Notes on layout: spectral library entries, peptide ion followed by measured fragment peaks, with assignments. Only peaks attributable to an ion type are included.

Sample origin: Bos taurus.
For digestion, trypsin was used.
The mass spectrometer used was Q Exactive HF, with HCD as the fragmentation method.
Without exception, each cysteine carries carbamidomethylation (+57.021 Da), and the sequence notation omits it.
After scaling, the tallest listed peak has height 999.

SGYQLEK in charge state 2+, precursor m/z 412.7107
[145.061,635] "b2",
[147.113,978] "y1",
[258.146,420] "y2-H2O",
[276.157,312] "y2",
[340.684,185] "y5^2",
[389.240,689] "y3",
[499.290,309] "y4-H2O",
[500.271,554] "y4-NH3",
[517.298,712] "y4",
[680.364,968] "y5",
[737.385,999] "y6"
Conf.: 99%

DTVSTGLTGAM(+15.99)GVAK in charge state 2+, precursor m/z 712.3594
[147.113,720] "y1",
[189.087,257] "a2",
[199.072,408] "b2-H2O",
[217.081,488] "b2",
[218.150,973] "y2",
[298.139,927] "b3-H2O",
[316.151,256] "b3",
[385.171,208] "b4-H2O",
[521.270,200] "y5",
[649.332,796] "y7",
[703.837,576] "p-NH3^2",
[750.382,937] "y8",
[863.461,405] "y9",
[920.489,999] "y10",
[1021.538,530] "y11",
[1044.572,245] "y12-CH4SO",
[1108.569,925] "y12"
Conf.: 99%

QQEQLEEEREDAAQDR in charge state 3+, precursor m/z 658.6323
[158.092,166] "y1-NH3",
[175.119,229] "y1",
[240.098,384] "b2-NH3",
[369.140,215] "b3-NH3",
[480.727,109] "y8^2",
[545.247,124] "y9^2",
[609.769,160] "y10^2",
[650.296,149] "b10^2",
[652.628,999] "p-H2O^3",
[674.291,297] "y11^2",
[730.831,343] "y12^2",
[794.860,121] "y13^2",
[859.382,283] "y14^2"
Conf.: 99%